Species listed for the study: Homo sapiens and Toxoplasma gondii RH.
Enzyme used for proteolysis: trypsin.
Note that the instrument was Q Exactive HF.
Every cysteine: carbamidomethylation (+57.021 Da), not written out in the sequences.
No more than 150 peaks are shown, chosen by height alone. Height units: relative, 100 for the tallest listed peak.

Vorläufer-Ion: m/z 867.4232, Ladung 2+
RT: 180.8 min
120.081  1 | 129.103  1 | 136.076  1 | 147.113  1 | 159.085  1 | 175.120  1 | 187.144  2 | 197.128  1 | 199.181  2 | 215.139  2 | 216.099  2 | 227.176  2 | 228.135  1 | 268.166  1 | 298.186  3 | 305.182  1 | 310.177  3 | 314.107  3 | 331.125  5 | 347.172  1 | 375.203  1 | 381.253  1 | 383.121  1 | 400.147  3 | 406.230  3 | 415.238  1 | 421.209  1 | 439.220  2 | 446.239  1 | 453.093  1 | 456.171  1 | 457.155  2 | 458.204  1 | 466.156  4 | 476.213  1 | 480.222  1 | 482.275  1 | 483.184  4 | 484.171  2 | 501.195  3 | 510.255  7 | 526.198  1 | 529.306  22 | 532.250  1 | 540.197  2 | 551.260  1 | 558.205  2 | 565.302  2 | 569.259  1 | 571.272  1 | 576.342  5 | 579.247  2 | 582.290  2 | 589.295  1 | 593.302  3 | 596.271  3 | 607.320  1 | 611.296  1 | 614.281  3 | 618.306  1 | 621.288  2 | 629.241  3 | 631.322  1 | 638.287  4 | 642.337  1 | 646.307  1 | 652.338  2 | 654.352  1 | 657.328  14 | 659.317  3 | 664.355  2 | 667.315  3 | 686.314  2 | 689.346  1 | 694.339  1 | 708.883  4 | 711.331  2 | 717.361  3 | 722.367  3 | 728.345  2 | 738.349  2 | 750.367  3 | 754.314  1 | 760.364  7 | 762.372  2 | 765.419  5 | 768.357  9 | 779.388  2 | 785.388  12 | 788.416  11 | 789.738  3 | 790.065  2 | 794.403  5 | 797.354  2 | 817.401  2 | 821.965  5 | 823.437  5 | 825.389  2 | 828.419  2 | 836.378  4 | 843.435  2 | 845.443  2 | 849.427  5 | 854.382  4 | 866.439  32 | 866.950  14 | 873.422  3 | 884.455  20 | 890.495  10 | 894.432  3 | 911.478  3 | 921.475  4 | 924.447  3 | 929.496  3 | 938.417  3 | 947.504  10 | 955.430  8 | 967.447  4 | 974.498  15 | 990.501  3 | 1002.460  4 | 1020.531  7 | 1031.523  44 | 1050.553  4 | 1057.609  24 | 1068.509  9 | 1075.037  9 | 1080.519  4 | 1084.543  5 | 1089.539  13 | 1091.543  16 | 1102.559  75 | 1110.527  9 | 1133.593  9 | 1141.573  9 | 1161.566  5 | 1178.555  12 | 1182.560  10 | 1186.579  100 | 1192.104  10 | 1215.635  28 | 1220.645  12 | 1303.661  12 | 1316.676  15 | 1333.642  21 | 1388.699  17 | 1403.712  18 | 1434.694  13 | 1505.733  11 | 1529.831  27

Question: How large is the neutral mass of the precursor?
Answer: Multiplying (m/z − 1.00728) by 2 gives a neutral mass of 1732.832 Da.

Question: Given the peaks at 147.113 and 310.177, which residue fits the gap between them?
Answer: The step is 163.064; tyrosine (Y) has residue mass 163.063 and matches it.

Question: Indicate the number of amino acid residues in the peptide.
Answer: Its length is 15 residues.

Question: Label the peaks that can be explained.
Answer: 147.113 is y_1 +K | 310.177 is y_2 +Y | 439.220 is y_3 +E | 510.255 is y_4 +A | 657.328 is y_5 +F | 785.388 is y_6 +Q | 884.455 is y_7 +V | 1031.523 is y_8 +F | 1102.559 is y_9 +A | 1215.635 is y_10 +I | 216.099 is b_2 +TN | 331.125 is b_3 +D | 129.103 is y_1-H2O | 421.209 is y_3-H2O | 768.357 is y_6-NH3 | 1084.543 is y_9-H2O | 400.147 is b_4-H2O | 501.195 is b_5-H2O | 614.281 is b_6-H2O | 347.172 is internal QFA | 375.203 is internal FVQ | 446.239 is internal AFVQ | 476.213 is internal QFAE | 120.081 is Imm-F | 136.076 is Imm-Y

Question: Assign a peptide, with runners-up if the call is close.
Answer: TNDSTIAFVQFAEYK
Assignment confidence: 0.99
Likely interfering peptide: LIATFPDTLTYSAYR, charge 2, m/z 866.45; its peaks: 175.120 is y_1 | 227.176 is b_2 | 659.317 is y_5 | 760.364 is y_6 | 974.498 is y_8 | 1186.579 is y_10 | 1333.642 is y_11 | 1434.694 is y_12 | 1505.733 is y_13